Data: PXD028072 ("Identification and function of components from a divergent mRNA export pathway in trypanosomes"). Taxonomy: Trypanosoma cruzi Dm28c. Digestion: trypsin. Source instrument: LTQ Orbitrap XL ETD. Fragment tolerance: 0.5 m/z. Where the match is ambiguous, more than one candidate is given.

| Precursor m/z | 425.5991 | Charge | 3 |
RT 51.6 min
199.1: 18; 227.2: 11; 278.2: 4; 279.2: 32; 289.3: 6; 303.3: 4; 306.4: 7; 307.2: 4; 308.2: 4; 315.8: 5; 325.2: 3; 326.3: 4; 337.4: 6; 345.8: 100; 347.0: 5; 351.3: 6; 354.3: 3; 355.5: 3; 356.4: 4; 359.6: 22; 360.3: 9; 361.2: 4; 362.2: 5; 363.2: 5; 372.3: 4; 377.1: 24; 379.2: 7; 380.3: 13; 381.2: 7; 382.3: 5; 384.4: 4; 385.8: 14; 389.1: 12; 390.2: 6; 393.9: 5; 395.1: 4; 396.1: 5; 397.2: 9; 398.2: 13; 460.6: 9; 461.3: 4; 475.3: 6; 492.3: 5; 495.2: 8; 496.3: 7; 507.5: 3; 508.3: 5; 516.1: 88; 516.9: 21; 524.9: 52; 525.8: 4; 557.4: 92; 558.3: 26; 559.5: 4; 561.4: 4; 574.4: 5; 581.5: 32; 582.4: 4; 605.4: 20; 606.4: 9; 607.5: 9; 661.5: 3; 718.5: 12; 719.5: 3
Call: LLQHLLPALEK
Posterior probability: 99%
Modifications: none
Formula: C60H103N15O15
Calculated monoisotopic mass: 1273.7758 Da
Error: -0.3 ppm
Cleavages seen: 6 of 10
Organism: Trypanosoma cruzi
Fragment assignments: 557.4 y5, 524.9 y9^2+, 581.5 y10^2+, 279.2 y5^2+, 558.3 y5 iso1, 359.6 b6^2+, 605.4 b5, 199.1 a2, 718.5 b6, 389.1 y3, 227.2 b2, 606.4 b5 iso1, 475.3 b4-NH3, 492.3 b4, 719.5 b6 iso1